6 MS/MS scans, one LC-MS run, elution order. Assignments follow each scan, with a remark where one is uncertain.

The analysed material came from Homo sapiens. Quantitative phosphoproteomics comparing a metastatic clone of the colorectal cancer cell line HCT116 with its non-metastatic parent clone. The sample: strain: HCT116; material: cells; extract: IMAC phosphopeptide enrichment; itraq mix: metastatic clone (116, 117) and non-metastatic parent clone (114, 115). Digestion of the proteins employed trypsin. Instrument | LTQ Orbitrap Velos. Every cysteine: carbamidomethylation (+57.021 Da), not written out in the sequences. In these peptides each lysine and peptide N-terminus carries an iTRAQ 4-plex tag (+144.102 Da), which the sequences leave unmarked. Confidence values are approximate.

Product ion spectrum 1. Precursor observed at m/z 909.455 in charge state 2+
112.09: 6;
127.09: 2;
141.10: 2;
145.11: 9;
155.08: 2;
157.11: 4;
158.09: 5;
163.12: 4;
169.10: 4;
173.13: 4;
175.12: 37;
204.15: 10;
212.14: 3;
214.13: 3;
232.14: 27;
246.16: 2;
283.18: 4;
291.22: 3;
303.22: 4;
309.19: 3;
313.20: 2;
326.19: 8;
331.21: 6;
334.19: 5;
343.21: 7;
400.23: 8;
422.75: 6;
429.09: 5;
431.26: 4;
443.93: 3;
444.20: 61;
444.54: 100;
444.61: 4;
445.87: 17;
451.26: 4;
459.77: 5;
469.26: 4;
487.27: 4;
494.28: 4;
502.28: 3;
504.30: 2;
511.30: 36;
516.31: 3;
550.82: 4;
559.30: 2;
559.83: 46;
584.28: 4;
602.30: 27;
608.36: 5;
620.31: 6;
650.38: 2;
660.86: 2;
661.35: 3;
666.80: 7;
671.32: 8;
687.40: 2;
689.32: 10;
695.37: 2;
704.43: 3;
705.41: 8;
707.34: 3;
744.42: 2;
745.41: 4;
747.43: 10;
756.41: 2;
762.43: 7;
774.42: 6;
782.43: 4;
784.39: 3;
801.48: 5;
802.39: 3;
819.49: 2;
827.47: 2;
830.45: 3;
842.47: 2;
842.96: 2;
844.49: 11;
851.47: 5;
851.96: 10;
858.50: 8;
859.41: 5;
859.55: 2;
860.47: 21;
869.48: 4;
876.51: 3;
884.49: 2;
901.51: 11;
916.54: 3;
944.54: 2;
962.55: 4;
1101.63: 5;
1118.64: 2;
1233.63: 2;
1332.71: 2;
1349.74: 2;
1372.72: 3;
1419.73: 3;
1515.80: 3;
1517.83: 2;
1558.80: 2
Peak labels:
y1 +R	175.12
y2 +A	246.16
y3 +P	343.21
y5 +PA	511.30
y8++ +PPR	431.26
y9++ +G	459.77
y10++ +L	516.31
y11 +S	1118.64
y11++	559.83
y13++ +SD	660.86
b1 +S	232.14
b2 +V	331.21
y1-H2O	157.11
y1-NH3	158.09
y3-NH3	326.19
y5-NH3	494.28
y6-NH3	650.38
y7-NH3	747.43
y8-NH3	844.49
y8-NH3++	422.75
y9-NH3	901.51
y9-NH3++	451.26
y11-NH3	1101.63
y11-H2O++	550.82
y14-H3PO4++	695.37
b2-H2O	313.20
b3-H3PO4	400.23
b4-H3PO4	487.27
b5-H3PO4	602.30
b6-H3PO4	689.32
a1	204.15
a2	303.22
precursor-H3PO4++	860.47
internal GP-CO	127.09
internal PA-CO	141.10
internal GP	155.08
internal PA	169.10
imm R-NH3	112.09
tag ion	145.11
Candidate peptides: {"SVS[+79.9663]SDSLGPPRPAPAR": "highly likely", "SVSS[+79.9663]DSLGPPRPAPAR": "less likely"}
These differ only in where the modification sits.
Molecular formula: C71[13C]3H125N23[15N]O27P; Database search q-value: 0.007; Precursor neutral mass: 1816.895 Da

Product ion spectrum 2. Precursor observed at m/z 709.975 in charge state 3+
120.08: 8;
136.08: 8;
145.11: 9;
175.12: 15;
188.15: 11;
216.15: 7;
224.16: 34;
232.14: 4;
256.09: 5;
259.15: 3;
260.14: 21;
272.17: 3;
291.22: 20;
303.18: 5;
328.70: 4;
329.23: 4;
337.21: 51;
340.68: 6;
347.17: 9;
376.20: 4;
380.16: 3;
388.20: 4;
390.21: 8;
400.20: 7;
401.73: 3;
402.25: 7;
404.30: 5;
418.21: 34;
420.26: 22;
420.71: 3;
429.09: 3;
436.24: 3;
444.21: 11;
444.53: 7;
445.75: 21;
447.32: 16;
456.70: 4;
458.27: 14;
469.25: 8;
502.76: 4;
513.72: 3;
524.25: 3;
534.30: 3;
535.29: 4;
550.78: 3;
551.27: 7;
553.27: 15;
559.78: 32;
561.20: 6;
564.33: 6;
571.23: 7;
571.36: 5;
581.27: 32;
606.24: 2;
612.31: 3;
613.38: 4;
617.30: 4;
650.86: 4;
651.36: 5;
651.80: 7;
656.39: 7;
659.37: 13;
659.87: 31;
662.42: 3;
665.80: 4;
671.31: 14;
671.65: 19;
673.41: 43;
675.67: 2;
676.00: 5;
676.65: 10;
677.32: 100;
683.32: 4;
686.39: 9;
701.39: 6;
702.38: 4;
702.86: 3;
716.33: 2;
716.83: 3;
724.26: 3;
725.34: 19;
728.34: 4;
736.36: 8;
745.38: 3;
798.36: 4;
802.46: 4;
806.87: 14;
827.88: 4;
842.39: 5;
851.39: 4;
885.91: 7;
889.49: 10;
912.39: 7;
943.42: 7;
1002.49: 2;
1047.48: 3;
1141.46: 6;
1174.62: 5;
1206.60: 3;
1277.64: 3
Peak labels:
y1 +R	175.12
y2 +K	447.32
y2++	224.16
y4 +PE	673.41
y4++	337.21
y5 +E	802.46
y5++	401.73
y6 +S	889.49
y7++ +D	502.76
y8++ +N	559.78
y9++ +D	617.30
b1 +D	260.14
b2 +S	347.17
b3 +A	418.21
b4 +Y	581.27
b5 +F	728.34
y4-NH3	656.39
y4-NH3++	328.70
y6-H2O++	436.24
y8-H2O++	550.78
y8-NH3++	551.27
y10-H3PO4++	651.80
y11-H3PO4++	725.34
y12-H3PO4++	806.87
y13-H3PO4++	842.39
y14-H3PO4++	885.91
b3-H2O	400.20
b7-H3PO4	912.39
b9-H3PO4	1141.46
a1	232.14
a3	390.21
a4	553.27
precursor-H3PO4+++	677.32
internal EK	402.25
imm F	120.08
imm Y	136.08
tag ion	145.11
Candidate peptides: {"DSAYFS[+79.9663]DNDSEPEKR": "almost certain"}
Molecular formula: C81[13C]6H131N22[15N]2O36P; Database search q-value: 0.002; Precursor neutral mass: 2126.903 Da

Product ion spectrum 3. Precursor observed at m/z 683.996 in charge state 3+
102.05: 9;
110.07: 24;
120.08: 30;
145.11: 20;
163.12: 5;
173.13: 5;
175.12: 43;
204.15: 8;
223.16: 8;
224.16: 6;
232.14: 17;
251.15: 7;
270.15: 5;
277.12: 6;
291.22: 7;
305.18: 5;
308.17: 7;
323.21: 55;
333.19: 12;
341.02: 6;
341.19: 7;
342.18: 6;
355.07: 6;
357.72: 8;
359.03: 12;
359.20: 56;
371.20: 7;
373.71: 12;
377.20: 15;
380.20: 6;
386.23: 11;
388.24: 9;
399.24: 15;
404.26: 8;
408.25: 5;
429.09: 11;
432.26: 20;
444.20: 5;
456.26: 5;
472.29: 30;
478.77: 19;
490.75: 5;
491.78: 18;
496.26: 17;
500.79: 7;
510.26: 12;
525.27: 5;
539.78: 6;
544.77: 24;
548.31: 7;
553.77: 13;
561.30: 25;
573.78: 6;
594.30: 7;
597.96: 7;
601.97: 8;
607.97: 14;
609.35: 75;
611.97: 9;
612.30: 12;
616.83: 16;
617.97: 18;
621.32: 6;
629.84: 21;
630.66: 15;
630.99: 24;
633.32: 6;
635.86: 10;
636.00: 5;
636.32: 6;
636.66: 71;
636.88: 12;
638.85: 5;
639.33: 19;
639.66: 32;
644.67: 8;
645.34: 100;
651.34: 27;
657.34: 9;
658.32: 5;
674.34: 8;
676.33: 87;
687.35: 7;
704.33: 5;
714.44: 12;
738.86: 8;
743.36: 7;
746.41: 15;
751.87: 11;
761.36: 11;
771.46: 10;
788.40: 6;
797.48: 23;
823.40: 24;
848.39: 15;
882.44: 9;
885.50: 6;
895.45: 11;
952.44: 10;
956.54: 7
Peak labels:
y1 +R	175.12
y2++ +K	224.16
y4++ +PT	323.21
b1 +S	232.14
b2 +T	333.19
b3 +V	432.26
b4 +E	561.30
b5 +D	676.33
b6 +F	823.40
b7 +E	952.44
y5-H3PO4	714.44
y5-H3PO4++	357.72
y6-H2O	895.45
y6-H3PO4++	408.25
y8-H3PO4++	500.79
b5-H2O	658.32
a1	204.15
a3	404.26
precursor-H3PO4+++	651.34
imm E	102.05
imm F	120.08
tag ion	145.11
Candidate peptides: {"STVEDFEANTS[+79.9663]PTKR": "highly likely", "STVEDFEANTSPT[+79.9663]KR": "less likely"}
These differ only in where the modification sits.
Molecular formula: C78[13C]6H137N22[15N]2O33P; Precursor neutral mass: 2048.966 Da

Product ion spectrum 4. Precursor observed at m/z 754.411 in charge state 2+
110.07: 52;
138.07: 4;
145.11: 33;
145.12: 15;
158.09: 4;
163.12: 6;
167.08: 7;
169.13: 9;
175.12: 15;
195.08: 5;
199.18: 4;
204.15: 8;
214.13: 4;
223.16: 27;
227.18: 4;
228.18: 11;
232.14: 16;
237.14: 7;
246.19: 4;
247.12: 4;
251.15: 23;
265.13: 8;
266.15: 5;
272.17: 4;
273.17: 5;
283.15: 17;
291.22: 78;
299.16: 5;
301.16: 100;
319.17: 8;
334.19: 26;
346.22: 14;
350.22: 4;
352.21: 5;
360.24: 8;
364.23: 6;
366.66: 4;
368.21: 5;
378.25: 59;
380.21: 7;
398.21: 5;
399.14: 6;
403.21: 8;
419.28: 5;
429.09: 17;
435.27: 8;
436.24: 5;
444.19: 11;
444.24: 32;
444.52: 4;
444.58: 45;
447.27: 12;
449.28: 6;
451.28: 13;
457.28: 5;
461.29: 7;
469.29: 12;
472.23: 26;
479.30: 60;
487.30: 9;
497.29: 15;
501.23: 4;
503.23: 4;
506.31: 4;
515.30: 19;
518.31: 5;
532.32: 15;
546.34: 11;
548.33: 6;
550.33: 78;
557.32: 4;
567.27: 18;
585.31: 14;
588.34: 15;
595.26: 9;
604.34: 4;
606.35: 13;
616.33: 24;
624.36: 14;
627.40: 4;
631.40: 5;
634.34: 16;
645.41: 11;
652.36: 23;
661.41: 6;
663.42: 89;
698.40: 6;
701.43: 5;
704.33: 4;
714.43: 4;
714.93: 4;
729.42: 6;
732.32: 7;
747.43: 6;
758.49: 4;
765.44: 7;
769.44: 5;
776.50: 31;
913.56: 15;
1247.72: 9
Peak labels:
y1 +K	291.22
y2 +S	378.25
y3 +T	479.30
y4 +A	550.33
y5 +I	663.42
y6 +I	776.50
y7 +H	913.56
y7++	457.28
b1 +S	232.14
b2 +S[+79.9663]	399.14
b4 +PV	595.26
b5 +H	732.32
b5++	366.66
y2-H2O	360.24
y3-H2O	461.29
y4-H2O	532.32
y5-H2O	645.41
y6-H2O	758.49
y9-H2O++	546.34
b2-H3PO4	301.16
b3-H3PO4	398.21
b4-H3PO4	497.29
b5-H3PO4	634.34
b6-H3PO4	747.43
a1	204.15
a4	567.27
a5	704.33
internal II-CO	199.18
internal HI-CO	223.16
internal II	227.18
internal VH	237.14
internal HI	251.15
internal PVH	334.19
internal VHI	350.22
internal HII	364.23
internal HIIA	435.27
internal PVHI	447.27
internal PVHIIA	631.40
imm H	110.07
tag ion	145.11
Candidate peptides: {"SS[+79.9663]PVHIIATSK": "almost certain"}
Molecular formula: C58[13C]6H111N16[15N]2O21P; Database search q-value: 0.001; Precursor neutral mass: 1506.807 Da

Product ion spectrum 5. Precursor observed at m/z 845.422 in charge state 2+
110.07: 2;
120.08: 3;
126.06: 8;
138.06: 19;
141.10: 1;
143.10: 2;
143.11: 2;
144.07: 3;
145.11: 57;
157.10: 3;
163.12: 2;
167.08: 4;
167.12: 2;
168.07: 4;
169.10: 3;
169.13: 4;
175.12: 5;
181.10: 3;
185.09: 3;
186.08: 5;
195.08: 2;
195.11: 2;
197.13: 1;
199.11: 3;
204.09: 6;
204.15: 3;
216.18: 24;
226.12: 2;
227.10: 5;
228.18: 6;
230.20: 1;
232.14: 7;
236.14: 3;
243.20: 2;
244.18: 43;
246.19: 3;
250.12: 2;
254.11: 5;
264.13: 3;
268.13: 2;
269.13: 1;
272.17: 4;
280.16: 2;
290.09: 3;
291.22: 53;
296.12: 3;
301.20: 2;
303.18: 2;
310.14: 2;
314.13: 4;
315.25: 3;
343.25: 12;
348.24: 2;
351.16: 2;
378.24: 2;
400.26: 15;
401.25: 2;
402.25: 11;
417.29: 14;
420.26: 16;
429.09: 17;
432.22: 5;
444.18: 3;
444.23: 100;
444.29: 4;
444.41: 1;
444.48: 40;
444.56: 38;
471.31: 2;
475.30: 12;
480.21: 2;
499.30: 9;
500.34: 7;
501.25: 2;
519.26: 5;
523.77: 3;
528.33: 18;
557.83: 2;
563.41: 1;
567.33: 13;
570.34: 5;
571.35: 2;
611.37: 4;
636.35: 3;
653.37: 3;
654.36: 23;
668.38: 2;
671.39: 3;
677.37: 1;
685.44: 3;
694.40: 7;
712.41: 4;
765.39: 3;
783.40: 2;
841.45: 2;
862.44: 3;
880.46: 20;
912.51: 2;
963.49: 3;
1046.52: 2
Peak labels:
y1 +K	291.22
y2 +E	420.26
y3 +F	567.33
y4 +S	654.36
y5 +E	783.40
y6 +P	880.46
b1 +V	244.18
b2 +V	343.25
b3 +G	400.26
b4 +Q	528.33
y2-H2O	402.25
y4-H2O	636.35
y5-H2O	765.39
y6-H2O	862.44
y6-NH3++	432.22
y7-H3PO4	963.49
b5-H2O	611.37
b6-H3PO4	712.41
a1	216.18
a2	315.25
a4	500.34
internal PES-H2O	296.12
internal PES	314.13
imm F	120.08
tag ion	145.11
Candidate peptides: {"VVGQTT[+79.9663]PESFEK": "more likely than not", "VVGQT[+79.9663]TPESFEK": "less likely"}
These differ only in where the modification sits.
Precursor neutral mass: 1688.829 Da

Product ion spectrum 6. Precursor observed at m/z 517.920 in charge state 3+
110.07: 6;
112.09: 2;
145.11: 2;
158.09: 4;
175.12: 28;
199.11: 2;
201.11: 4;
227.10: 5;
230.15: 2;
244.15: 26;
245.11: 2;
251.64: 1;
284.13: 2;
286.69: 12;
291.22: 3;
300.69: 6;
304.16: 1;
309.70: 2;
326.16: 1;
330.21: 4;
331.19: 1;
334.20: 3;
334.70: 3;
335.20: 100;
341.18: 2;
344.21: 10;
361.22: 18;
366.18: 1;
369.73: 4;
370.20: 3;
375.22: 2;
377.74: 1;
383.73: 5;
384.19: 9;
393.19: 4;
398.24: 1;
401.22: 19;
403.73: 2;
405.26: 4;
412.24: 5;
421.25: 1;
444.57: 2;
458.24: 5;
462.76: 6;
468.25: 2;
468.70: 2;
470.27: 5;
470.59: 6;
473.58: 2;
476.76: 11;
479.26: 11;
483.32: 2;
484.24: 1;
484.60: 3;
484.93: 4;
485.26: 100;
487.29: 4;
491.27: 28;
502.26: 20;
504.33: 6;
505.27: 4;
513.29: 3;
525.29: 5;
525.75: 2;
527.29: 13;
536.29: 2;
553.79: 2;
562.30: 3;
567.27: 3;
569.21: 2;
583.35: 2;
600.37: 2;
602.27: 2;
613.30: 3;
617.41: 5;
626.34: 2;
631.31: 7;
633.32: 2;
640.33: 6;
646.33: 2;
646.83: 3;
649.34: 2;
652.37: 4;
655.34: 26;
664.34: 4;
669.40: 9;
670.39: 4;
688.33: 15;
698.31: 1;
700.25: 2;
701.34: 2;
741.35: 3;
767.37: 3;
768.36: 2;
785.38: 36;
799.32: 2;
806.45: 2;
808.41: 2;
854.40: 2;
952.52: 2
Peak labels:
y1 +R	175.12
y2 +E	304.16
y3 +P	401.22
y3++	201.11
y4 +T	502.26
y4++	251.64
y5 +E	631.31
y6 +G	688.33
y7 +P	785.38
y7++	393.19
b1 +W	331.19
b2 +R	487.29
b2++	244.15
b3 +L	600.37
b3++	300.69
b4 +S[+79.9663]	767.37
b4++	384.19
b7++ +PGE	525.75
y1-NH3	158.09
y5-H2O	613.30
y7-NH3	768.36
y8-H3PO4	854.40
y10-H3PO4++	562.30
b2-NH3	470.27
b3-NH3	583.35
b4-H3PO4	669.40
b4-H3PO4++	335.20
b5-H3PO4++	383.73
b6-H3PO4++	412.24
b7-H3PO4	952.52
b7-H3PO4++	476.76
b8-H3PO4++	527.29
b8-H2O++	567.27
b10-H3PO4++	640.33
precursor-H3PO4+++	485.26
internal TP	199.11
internal PE	227.10
internal PGE	284.13
imm R-NH3	112.09
tag ion	145.11
Candidate peptides: {"WRLS[+79.9663]PGETPER": "almost certain"}
Molecular formula: C62[13C]3H103N19[15N]O22P; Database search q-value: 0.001; Precursor neutral mass: 1550.738 Da